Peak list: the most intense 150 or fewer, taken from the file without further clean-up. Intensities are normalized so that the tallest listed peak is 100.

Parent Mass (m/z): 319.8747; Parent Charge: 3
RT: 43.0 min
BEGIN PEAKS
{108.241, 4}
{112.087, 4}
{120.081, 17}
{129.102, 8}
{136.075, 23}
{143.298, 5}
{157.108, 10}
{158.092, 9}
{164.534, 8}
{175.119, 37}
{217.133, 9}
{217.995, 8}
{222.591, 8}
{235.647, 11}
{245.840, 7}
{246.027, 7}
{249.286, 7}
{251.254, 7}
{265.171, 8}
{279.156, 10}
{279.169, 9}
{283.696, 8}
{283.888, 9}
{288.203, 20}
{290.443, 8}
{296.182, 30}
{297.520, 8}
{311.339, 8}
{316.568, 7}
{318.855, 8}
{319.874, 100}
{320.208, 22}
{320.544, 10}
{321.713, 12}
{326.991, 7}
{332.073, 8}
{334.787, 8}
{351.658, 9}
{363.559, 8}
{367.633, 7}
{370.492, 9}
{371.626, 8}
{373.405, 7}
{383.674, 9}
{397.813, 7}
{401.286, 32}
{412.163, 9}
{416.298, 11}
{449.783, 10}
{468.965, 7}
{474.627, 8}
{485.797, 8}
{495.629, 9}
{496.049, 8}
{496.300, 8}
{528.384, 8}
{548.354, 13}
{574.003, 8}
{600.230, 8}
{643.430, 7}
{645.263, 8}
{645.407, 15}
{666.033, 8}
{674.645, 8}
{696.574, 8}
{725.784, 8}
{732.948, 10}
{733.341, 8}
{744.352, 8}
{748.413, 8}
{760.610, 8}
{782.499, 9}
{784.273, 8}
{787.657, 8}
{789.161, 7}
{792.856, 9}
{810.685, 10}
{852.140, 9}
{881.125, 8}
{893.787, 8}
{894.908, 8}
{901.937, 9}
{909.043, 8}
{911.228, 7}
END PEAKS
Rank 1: RRPFLIR
Estimated confidence: high
Modified residues: none | Monoisotopic mass: 956.6032 Da | Error: -1.0 ppm | Protein: Uncharacterized protein (CHLRE_06g298350v5, A8IP37) | Location: 127-133 | Precursor neutral mass: 956.602 Da | Order not shown by the fragments: none
Explained peaks:
* 175.119 = y1
* 288.203 = y2
* 401.286 = y3
* 548.354 = y4
* 645.407 = y5
* 157.108 = b2^2
* 279.169 = b4^2
* 158.092 = y1-NH3
* 296.182 = b2-NH3
* 319.874 = prec^3
* 112.087 = imm. R-NH3
* 120.081 = imm. F
* 320.208 = prec^3+i
* 320.544 = prec^3+2i

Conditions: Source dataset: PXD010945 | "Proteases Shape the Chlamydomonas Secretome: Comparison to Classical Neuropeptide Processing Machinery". Sample origin: Chlamydomonas reinhardtii. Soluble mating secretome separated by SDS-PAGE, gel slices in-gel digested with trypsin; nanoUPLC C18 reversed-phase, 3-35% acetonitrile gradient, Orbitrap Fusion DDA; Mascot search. The sample: material: soluble secretome of mating gametes; extract: SDS-PAGE gel slice, tryptic digest. Digested with trypsin. Spectra were acquired on Orbitrap Fusion.